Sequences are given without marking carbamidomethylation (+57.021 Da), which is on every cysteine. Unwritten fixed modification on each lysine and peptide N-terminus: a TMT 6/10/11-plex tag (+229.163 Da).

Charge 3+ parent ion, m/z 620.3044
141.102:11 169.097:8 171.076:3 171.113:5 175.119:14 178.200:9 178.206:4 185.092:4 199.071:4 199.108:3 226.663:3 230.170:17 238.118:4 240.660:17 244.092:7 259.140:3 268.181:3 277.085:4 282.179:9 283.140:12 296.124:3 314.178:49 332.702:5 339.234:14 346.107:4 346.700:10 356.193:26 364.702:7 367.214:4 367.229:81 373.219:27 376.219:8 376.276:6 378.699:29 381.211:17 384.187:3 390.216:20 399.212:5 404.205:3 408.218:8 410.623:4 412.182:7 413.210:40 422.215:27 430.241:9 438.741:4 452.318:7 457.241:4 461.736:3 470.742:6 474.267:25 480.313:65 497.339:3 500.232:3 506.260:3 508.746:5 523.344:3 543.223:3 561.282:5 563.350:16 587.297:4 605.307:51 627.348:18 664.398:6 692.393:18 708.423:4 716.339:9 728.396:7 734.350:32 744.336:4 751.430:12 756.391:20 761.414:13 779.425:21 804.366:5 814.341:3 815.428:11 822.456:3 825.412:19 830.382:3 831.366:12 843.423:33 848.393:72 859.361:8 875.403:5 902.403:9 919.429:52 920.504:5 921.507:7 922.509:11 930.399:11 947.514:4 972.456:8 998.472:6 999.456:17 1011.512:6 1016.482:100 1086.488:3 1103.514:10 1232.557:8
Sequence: HLM(+15.99)ESPANEMTPTR - high
PTMs: oxidation on M3 | Elemental formula: C74[13C]4H128N21[15N]O26S2 | Error: -0.1 ppm | Protein: Cytosol aminopeptidase (Lap3, Q9CPY7) | Species: Mus musculus | Order not shown by the fragments: P12-T13
Labelled peaks:
| m/z | ion |
|---|---|
| 1016.482 | y9 |
| 367.229 | b1 |
| 848.393 | y7 |
| 480.313 | b2 |
| 919.429 | y8 |
| 605.307 | y5 |
| 314.178 | b3 2+ |
| 413.210 | b5-H2O 2+ |
| 843.423 | b5 |
| 734.350 | y6 |
| 378.699 | b4 2+ |
| 373.219 | y3 |
| 422.215 | b5 2+ |
| 356.193 | y3-NH3 |
| 474.267 | y4 |
| 779.425 | b5-CH4SO |
| 756.391 | b4 |
| 825.412 | b5-H2O |
| 692.393 | b4-CH4SO |
| 627.348 | b3 |
| 240.660 | b2 2+ |
| 999.456 | y9-NH3 |
| 230.170 | whole tag |
| 563.350 | b3-CH4SO |
| 339.234 | a1 |
| 175.119 | y1 |
| 831.366 | y7-NH3 |
| 283.140 | PAN internal |
| 815.428 | a5 |
| 141.102 | PA-CO internal |
| 1103.514 | y10 |
| 716.339 | y6-H2O |
| 902.403 | y8-NH3 |
| 169.097 | PA internal |
| 1232.557 | y11 |
| 244.092 | NE internal |
| 728.396 | a4 |
| 452.318 | a2 |
| 412.182 | PANE internal |
| 1011.512 | b7 |
| 470.742 | b6 2+ |
| 998.472 | y9-H2O |
| 508.746 | y9 2+ |
| 171.113 | TP-CO internal |
| 457.241 | y4-NH3 |
| 947.514 | b7-CH4SO |
| 587.297 | y5-H2O |
| 277.085 | M(+15.99)E internal |
| 185.092 | SP internal |
| 199.108 | TP internal |
| 830.382 | y7-H2O |
| 259.140 | y2-NH3 |
| 506.260 | b7 2+ |
| 500.232 | y9-NH3 2+ |
| 1086.488 | y10-NH3 |
| 543.223 | PANEM internal |
| 461.736 | b6-H2O 2+ |

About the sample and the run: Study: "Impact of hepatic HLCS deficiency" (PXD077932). Organism: Mus musculus. Experimental condition: run type: fraction series; material: liver; genotype: Hlcs floxed; time: 24 h fasted; tmt mix: eGFP-injected control and iCre-injected Hlcs liver knockout; fraction: 24. Digestion: trypsin. Recorded with HCD fragmentation (instrument: Orbitrap Fusion Lumos).